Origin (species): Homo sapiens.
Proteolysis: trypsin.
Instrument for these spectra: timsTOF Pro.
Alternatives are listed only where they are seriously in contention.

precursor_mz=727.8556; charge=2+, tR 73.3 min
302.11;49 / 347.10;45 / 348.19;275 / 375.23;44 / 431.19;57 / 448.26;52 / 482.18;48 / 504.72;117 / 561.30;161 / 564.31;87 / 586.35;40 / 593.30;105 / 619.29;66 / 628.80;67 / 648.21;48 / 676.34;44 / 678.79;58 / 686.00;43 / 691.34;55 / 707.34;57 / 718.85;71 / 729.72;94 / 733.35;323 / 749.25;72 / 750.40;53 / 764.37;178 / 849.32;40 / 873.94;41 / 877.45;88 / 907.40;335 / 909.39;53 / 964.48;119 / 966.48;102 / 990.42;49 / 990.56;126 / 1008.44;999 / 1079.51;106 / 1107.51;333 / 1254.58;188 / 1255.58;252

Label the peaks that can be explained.
m/z 302.11: internal DW
m/z 347.10: internal C(pam)GD
m/z 348.19: b3+
m/z 375.23: y3+
m/z 504.72: y8++
m/z 561.30: y4+
m/z 676.34: y5+
m/z 718.85: precursor-H2O++
m/z 733.35: y6+
m/z 907.40: y7+
m/z 990.42: y8-H2O+
m/z 1008.44: y8+
m/z 1107.51: y9+
m/z 1254.58: y10+
m/z 1255.58: y10+ isotope

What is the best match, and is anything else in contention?
SIFVTC(pam)GDWDLK
ID confidence: confident

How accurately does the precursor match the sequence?
Calculated m/z: 727.8529; error: +3.8 ppm.

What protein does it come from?
ERI1 exoribonuclease 3 (ERI3, O43414), residues 240 to 251.

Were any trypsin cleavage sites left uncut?
None.